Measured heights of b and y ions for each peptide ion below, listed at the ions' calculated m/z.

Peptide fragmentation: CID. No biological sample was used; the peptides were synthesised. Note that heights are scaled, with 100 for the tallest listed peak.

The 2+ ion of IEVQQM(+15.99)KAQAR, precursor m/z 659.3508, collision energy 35
<peaks>
[243.134, 7] b2
[374.215, 11] y3
[445.252, 26] y4
[488.753, 7] y8++
[538.287, 100] y9++
[573.347, 15] y5
[598.320, 4] b5
[602.809, 15] y10++
[720.382, 11] y6
[848.441, 19] y7
[944.487, 4] b8
[976.499, 11] y8
[1075.568, 4] y9
</peaks>

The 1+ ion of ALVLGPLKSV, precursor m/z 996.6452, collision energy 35
<peaks>
[284.197, 1] b3
[333.213, 8] y3
[397.281, 4] b4
[454.302, 6] b5
[543.350, 43] y5
[551.355, 19] b6
[600.372, 67] y6
[664.439, 46] b7
[713.456, 64] y7
[792.534, 32] b8
[812.524, 28] y8
[879.566, 100] b9
[925.608, 2] y9
</peaks>

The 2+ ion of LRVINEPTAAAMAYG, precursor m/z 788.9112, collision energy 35
<peaks>
[239.103, 3] y2
[270.192, 1] b2
[310.140, 4] y3
[369.261, 1] b3
[441.180, 3] y4
[482.345, 3] b4
[497.788, 1] b9++
[512.217, 3] y5
[568.825, 7] b11++
[583.254, 4] y6
[596.388, 4] b5
[634.345, 16] b12++
[654.292, 3] y7
[669.864, 62] b13++
[725.430, 15] b6
[732.369, 3] y14++
[751.395, 100] b14++
[755.339, 1] y8
[852.392, 7] y9
[923.531, 2] b8
[981.435, 2] y10
[994.568, 7] b9
[1065.605, 10] b10
[1095.478, 3] y11
[1136.642, 11] b11
[1208.562, 2] y12
[1267.683, 9] b12
[1307.630, 1] y13
[1338.720, 9] b13
</peaks>

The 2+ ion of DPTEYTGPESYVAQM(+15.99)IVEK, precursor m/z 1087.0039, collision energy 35
<peaks>
[375.224, 10] y3
[443.177, 16] b4
[488.308, 13] y4
[592.305, 4] y10++
[606.241, 35] b5
[635.343, 19] y5
[705.353, 1] y12++
[707.288, 56] b6
[733.863, 2] y13++
[763.402, 21] y6
[764.310, 48] b7
[784.387, 6] y14++
[834.439, 81] y7
[861.362, 1] b8
[865.919, 22] y15++
[930.440, 9] y16++
[933.507, 35] y8
[980.964, 16] y17++
[990.405, 13] b9
[1029.490, 17] y18++
[1077.437, 13] b10
[1096.571, 15] y9
[1183.603, 30] y10
[1240.500, 15] b11
[1312.645, 3] y11
[1339.569, 40] b12
[1409.698, 77] y12
[1410.606, 89] b13
[1466.720, 100] y13
[1538.665, 11] b14
[1567.767, 61] y14
[1685.700, 4] b15
[1730.831, 22] y15
[1798.784, 9] b16
[1859.873, 1] y16
[1897.852, 6] b17
</peaks>

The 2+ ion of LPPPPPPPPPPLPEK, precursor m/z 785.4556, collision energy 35
<peaks>
[373.208, 2] y3
[486.292, 3] y4
[534.808, 2] y10++
[583.345, 27] y5
[631.861, 8] y12++
[680.398, 100] y6
[728.914, 16] y14++
[777.451, 2] y7
[971.556, 1] y9
[1165.662, 3] y11
[1262.714, 2] y12
[1359.767, 3] y13
</peaks>

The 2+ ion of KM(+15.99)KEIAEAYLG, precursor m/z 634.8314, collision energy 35
<peaks>
[189.123, 2] y2
[276.138, 3] b2
[352.187, 4] y3
[359.202, 2] b6++
[404.233, 2] b3
[423.224, 4] y4
[459.242, 7] b8++
[497.266, 4] y9++
[533.275, 12] b4
[540.773, 57] b9++
[552.266, 4] y5
[570.784, 3] y10++
[597.315, 100] b10++
[623.304, 3] y6
[646.359, 9] b5
[717.396, 11] b6
[736.388, 2] y7
[846.439, 13] b7
[865.430, 1] y8
[917.476, 12] b8
[993.525, 5] y9
[1080.539, 9] b9
[1140.561, 6] y10
</peaks>

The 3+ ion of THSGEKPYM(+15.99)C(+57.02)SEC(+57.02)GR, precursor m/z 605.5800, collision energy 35
<peaks>
[239.114, 16] b2
[326.146, 2] b3
[392.171, 2] y3
[588.218, 12] y9++
[652.265, 2] y10++
[712.284, 1] b12++
[745.297, 36] y12++
[768.276, 3] y6
[788.813, 100] y13++
[1175.428, 3] y9
</peaks>

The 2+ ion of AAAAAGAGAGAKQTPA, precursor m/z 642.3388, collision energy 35
<peaks>
[187.108, 12] y2
[288.155, 4] y3
[416.214, 2] y4
[484.251, 2] b7
[498.765, 4] b13++
[500.265, 1] y12++
[535.783, 3] y13++
[541.273, 1] b8
[544.309, 4] y5
[549.289, 36] b14++
[597.815, 9] b15++
[606.820, 2] y15++
[612.310, 5] b9
[615.346, 2] y6
[672.367, 3] y7
[740.369, 3] b11
[800.426, 2] y9
[868.464, 6] b12
[928.485, 1] y11
[996.522, 10] b13
[1097.570, 100] b14
</peaks>